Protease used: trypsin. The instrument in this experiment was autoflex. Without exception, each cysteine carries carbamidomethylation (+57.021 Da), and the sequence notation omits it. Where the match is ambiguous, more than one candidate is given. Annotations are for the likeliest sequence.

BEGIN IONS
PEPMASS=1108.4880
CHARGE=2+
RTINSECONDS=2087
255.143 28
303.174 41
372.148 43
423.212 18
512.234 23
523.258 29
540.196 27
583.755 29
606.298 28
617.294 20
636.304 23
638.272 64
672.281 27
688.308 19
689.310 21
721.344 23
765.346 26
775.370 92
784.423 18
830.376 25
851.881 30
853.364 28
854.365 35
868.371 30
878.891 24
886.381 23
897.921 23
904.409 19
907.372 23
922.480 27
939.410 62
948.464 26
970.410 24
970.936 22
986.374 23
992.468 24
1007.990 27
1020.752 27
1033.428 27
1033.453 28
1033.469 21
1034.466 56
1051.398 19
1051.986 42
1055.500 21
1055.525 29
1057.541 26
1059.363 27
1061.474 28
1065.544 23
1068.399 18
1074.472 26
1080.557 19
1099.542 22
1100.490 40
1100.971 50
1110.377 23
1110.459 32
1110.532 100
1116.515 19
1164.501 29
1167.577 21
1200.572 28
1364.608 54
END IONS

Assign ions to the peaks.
{"y2": 303.174, "y5": 617.294, "b7": 765.346, "y7": 775.370, "y8": 904.409, "b9": 939.410, "y18^2+": 970.410, "y9": 1033.453, "b10-18": 1034.466, "y10": 1164.501, "y12": 1364.608}

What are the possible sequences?
LYSSADQSSLMEESADQAQR [confident, 99%]

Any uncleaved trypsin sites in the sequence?
Zero missed sites.